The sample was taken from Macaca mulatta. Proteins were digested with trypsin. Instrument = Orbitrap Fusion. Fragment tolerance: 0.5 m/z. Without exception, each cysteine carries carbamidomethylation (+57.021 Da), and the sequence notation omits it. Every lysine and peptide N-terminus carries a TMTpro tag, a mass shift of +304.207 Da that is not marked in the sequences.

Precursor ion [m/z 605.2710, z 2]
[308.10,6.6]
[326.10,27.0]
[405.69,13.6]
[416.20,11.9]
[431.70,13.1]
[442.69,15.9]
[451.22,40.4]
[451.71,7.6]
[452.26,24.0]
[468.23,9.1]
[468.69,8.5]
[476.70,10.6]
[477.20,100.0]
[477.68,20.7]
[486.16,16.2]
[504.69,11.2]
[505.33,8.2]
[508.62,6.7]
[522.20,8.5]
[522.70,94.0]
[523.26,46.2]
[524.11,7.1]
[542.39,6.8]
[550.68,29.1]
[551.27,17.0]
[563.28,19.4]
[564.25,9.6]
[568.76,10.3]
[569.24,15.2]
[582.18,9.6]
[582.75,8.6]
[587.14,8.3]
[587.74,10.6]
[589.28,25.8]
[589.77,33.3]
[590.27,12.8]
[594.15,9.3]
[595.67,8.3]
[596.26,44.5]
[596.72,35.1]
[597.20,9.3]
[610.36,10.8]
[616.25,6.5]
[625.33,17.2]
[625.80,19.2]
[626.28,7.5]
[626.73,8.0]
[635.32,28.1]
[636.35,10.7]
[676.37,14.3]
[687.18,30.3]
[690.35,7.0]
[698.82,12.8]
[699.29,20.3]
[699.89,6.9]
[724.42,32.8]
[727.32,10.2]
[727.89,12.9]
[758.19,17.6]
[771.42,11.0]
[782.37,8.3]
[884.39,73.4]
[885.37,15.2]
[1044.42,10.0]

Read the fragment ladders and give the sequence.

The 2+ precursor at m/z 605.2710 corresponds to a neutral mass of 1208.527 Da.

We read the y series from the C-terminus, starting from water plus a proton (19.018):
y2 326.10: +307.08 = a gap consistent with C(+57.02) + F, or C(+57.02) + M(+15.99)
y3 486.16: +160.06 = C(+57.02)
y5 687.18: +201.02 = a gap consistent with N + S
y6 758.19: +71.01 = A
From the final y ion to the full peptide (MH+): 451.34 = F with the terminal +304.21

b series, N-terminal end first, starting from the mass of a proton (1.007):
b1 452.26: +451.25 = F with the terminal +304.21
b2 523.26: +71.00 = A
b3 610.36: +87.10 = S
b4 724.42: +114.06 = N
b5 884.39: +159.97 = C(+57.02)
b6 1044.42: +160.03 = C(+57.02)
Delta (MH+ - H2O - last b): 147.10 = F

Matched peptide: FASNCCF. Calculated mass: 1208.528 Da.

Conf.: very high
Peak assignments: 308.10 = y2-H2O; 326.10 = y2; 452.26 = b1; 486.16 = y3; 505.33 = b2-H2O; 523.26 = b2; 524.11 = b2 M+1; 596.26 = precursor-H2O²⁺; 610.36 = b3; 687.18 = y5; 724.42 = b4; 758.19 = y6; 884.39 = b5; 885.37 = b5 M+1; 1044.42 = b6